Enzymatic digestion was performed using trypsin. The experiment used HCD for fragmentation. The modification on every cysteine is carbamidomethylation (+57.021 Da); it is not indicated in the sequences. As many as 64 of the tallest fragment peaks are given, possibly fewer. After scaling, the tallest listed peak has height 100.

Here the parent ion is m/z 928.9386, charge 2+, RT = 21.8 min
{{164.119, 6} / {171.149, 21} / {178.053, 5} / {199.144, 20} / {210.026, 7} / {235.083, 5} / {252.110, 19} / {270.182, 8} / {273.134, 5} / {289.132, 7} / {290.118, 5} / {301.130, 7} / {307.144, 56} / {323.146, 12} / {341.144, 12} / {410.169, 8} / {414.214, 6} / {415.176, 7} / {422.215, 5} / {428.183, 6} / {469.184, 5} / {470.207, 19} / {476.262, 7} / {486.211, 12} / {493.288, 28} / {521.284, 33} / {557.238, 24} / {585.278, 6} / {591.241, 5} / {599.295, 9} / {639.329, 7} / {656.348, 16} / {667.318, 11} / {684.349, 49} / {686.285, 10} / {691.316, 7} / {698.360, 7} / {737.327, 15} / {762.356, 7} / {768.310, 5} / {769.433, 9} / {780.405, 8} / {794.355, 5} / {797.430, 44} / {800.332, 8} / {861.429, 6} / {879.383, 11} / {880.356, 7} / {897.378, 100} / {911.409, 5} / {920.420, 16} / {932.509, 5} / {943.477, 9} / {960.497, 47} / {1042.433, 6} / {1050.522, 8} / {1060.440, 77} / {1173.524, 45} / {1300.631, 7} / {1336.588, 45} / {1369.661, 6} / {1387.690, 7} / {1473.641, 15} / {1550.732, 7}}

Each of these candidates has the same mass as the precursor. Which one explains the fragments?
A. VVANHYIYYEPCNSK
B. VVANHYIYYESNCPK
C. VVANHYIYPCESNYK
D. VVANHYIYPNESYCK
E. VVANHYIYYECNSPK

D, that is, VVANHYIYPNESYCK.

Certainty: very strong, 99%
Interpreted peaks: 897.378 = y7; 1060.440 = y8; 307.144 = y2; 684.349 = b6; 960.497 = b8; 1336.588 = y10; 1173.524 = y9; 797.430 = b7; 521.284 = b5; 493.288 = a5; 557.238 = y4; 171.149 = a2; 199.144 = b2; 470.207 = y3; 252.110 = internal NH; 656.348 = a6; 920.420 = parent-NH3(2+); 737.327 = y11(2+); 1473.641 = y11; 341.144 = internal PNE; 323.146 = internal ANH; 486.211 = internal ANHY; 667.318 = b6-NH3; 686.285 = y5; 769.433 = a7; 943.477 = b8-NH3; 780.405 = b7-NH3; 270.182 = b3; 800.332 = y6; 1300.631 = b11; 289.132 = y2-H2O; 1550.732 = b13; 880.356 = y7-NH3; 415.176 = internal NHY; 301.130 = internal HY; 1369.661 = b12-H2O; 1042.433 = y8-H2O; 414.214 = internal HYI; 422.215 = internal VANH; 290.118 = y2-NH3; 591.241 = internal PNESY; 273.134 = internal HY-CO; 794.355 = y12(2+)